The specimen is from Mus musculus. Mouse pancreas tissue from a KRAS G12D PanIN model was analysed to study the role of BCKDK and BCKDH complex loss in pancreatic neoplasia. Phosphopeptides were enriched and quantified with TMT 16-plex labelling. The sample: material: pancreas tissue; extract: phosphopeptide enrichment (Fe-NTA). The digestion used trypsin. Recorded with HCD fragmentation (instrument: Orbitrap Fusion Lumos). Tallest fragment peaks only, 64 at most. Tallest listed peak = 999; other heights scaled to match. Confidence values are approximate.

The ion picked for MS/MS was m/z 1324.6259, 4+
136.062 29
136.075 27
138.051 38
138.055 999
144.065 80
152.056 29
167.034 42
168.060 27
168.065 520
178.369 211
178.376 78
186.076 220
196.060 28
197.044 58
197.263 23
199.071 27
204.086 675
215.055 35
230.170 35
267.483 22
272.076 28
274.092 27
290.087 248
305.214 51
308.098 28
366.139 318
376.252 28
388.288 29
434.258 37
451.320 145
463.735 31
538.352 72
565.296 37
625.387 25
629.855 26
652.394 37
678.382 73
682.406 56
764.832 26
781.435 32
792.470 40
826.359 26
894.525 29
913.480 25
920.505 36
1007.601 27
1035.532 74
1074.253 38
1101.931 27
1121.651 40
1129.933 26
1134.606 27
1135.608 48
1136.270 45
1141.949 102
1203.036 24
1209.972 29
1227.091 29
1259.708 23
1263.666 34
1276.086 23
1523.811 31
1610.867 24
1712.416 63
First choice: [TMTpro]-AFEN[Glycan:HexNAc4Hex4NeuGc2]VTDLQWLILDHNLLENSK[TMTpro]
Certainty: very likely
Mods: a TMTpro tag on the N-terminus, an N-glycan of composition HexNAc4Hex4NeuGc2 on N4 and a TMTpro tag on K22 | Molecular formula: C212[13C]14H358N38[15N]4O101 | Share of listed intensity explained: 70% | Bond coverage: 9 of 21 | Source protein: Lumican (Lum, P51885) | Protein's organism: Mus musculus | Precursor neutral mass: 5294.474 Da
Identified fragments:
ion	m/z
y1	451.320
y2	538.352
y3	652.394
y4	781.435
y5	894.525
y6	1007.601
y7	1121.651
y8^2	629.855
b1	376.252
HexNAc fragment	138.055
HexNAc fragment	144.065
HexNAc-2H2O	168.065
HexNAc-H2O	186.076
HexNAc	204.086
NeuGc-H2O	290.087
NeuGc	308.098
HexHexNAc	366.139
Y0^3	1074.253
Y1^3	1141.949
Y3^3	1263.666
Y0^2	1610.867
Y1^2	1712.416
intact tag	305.214